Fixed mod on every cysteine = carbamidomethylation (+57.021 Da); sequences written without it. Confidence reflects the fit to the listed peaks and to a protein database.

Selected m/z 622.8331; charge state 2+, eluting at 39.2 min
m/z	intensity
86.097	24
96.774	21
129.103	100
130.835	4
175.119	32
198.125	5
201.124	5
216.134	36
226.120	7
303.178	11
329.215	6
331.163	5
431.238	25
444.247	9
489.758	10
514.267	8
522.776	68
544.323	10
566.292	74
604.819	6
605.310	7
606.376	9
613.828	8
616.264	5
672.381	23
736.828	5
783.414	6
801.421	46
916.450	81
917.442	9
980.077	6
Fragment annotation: 175.119 y1 +R | 303.178 y2 +Q | 431.238 y3 +Q | 544.323 y4 +L | 672.381 y5 +Q | 801.421 y6 +E | 916.450 y7 +D | 522.776 y8^2 +K | 566.292 y9^2 +S | 201.124 b2 +LS | 329.215 b3 +K | 444.247 b4 +D | 783.414 y6-H2O | 514.267 y8-NH3^2 | 613.828 p-H2O^2 | 198.125 int(SK-H2O) | 216.134 int(SK) | 331.163 int(SKD) | 86.097 imm. L/I
Ranking:
- LSKDEQLQQR [confident]
PTMs: none | Mass error: -0.3 ppm | Intensity explained: 72% | Bond coverage: 9 of 9 | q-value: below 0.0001

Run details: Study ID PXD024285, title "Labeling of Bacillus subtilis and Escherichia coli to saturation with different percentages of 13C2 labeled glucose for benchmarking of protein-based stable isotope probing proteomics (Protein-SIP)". The study's record names Escherichia coli and Bacillus subtilis subsp. subtilis 6051-HGW. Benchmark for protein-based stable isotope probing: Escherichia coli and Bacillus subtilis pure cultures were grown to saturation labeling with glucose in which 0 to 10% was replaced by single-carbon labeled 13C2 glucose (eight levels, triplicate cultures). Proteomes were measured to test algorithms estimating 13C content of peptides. Proteins were subjected to digestion with trypsin. Fragment spectra were generated by HCD and measured on Q Exactive Plus.